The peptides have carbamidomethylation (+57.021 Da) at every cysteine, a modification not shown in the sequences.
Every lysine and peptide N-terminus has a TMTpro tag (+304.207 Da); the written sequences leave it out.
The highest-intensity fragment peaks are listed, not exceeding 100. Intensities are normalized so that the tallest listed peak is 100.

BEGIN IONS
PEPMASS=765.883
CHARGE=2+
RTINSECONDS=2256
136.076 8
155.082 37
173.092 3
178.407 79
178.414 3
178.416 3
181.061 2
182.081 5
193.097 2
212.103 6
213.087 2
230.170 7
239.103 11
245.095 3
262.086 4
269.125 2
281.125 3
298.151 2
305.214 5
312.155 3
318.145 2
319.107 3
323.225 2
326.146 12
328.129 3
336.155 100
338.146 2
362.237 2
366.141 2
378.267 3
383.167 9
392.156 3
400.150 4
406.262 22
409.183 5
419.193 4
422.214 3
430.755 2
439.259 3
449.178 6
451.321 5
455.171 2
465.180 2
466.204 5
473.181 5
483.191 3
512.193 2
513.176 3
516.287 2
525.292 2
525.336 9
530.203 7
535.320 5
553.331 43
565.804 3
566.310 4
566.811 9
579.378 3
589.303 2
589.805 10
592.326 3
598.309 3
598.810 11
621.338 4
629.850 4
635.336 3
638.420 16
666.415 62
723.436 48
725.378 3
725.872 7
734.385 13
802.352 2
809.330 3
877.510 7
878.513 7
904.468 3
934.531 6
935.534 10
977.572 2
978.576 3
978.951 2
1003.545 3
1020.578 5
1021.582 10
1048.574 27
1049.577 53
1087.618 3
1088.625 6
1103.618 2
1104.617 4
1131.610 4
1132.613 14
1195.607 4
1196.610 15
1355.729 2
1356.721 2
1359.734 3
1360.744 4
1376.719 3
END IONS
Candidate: TFIGPGGNM(ox)PGY, confident, 99%
PTMs: oxidation on M9; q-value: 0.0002; From protein: Glycine--tRNA ligase (GARS1, P41250); Position in protein: 284-295; Taxon: Homo sapiens; Cleavage: one end was not made by the enzyme
Fragment matches: y1 +Y 182.081, y2 +G 239.103, y3 +P 336.155, y4 +M(ox) 483.191, b1 +T 406.262, b2 +F 553.331, b3 +I 666.415, b4 +G 723.436, b6 +PG 877.510, b7 +G 934.531, b8 +N 1048.574, b9 +M(ox) 1195.607, y3-H2O 318.145, y4-CH4SO 419.193, y4-H2O 465.180, b2-H2O 535.320, b9-CH4SO 1131.610, a1 378.267, a2 525.336, a3 638.420, a8 1020.578, internal-GP 155.082, internal-GPG 212.103, internal-M(ox)P 245.095, internal-NM(ox) 262.086, internal-GPGG 269.125, internal-GNM(ox) 319.107, internal-PGGN 326.146, internal-PGGNM(ox) 473.181, imm. Y 136.076, cleaved tag 305.214, b6 isotope 878.513

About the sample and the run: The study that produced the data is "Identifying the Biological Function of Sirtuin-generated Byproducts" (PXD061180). The sample was taken from Homo sapiens. Recorded for this sample: strain: HCT116; material: cell lysate; extract: soluble fraction after 48-58 °C heat gradient; multiplexed treatments: water control, O-acetyl-ADP-ribose, ADP-ribose, nicotinamide, NAD, AMP (1 mM each). Proteolytic enzyme: trypsin. MS/MS on Orbitrap Fusion Lumos, fragmentation by HCD.